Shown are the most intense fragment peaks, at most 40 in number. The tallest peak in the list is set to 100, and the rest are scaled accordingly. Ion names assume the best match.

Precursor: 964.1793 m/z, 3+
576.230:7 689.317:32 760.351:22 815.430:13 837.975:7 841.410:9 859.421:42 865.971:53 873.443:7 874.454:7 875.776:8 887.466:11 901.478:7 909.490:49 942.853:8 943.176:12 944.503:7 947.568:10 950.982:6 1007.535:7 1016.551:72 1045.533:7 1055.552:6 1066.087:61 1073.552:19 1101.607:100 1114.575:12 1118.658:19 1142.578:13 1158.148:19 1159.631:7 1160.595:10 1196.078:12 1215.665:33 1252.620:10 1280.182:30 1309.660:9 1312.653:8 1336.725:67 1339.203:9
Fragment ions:
ion	m/z
y16 2+	865.971
y17 2+ +S	909.490
y19 2+ +LT	1016.551
y20 2+ +V	1066.087
y21 2+ +A	1101.607
y22 2+ +I	1158.148
y23 2+ +D	1215.665
y24 2+ +E	1280.182
y25 2+ +L	1336.725
b5	576.230
b6 +I	689.317
b7 +A	760.351
b8 +V	859.421
b10 +LT	1073.552
b11 +S	1160.595
b8-H2O	841.410
b10-H2O	1055.552
b11-H2O	1142.578
Call: AM[+15.9949]LEDIAVLTSGTMIAEDLGLKLENVK (90%)
Share of listed intensity explained: 76%
Bonds covered: 9 of 26
Neutral mass: 2889.516 Da

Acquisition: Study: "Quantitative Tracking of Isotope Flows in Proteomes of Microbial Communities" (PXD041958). The study develops a proteomic stable isotope probing method that identifies and quantifies 15N incorporation into thousands of proteins from microbial community samples. It was validated with acid mine drainage biofilm standards of known 15N enrichment and then used to follow 15N flow from established into regrowing biofilms over time. These runs are repeat injections of one dynamic SIP sample at the first time point. Experimental condition: organism: acid mine drainage microbial community; material: biofilm; time: time point 0; setting: laboratory bioreactor, 40 °C, aerobic. The protein sample was treated with trypsin for digestion. Acquired on LTQ Orbitrap Velos with CID.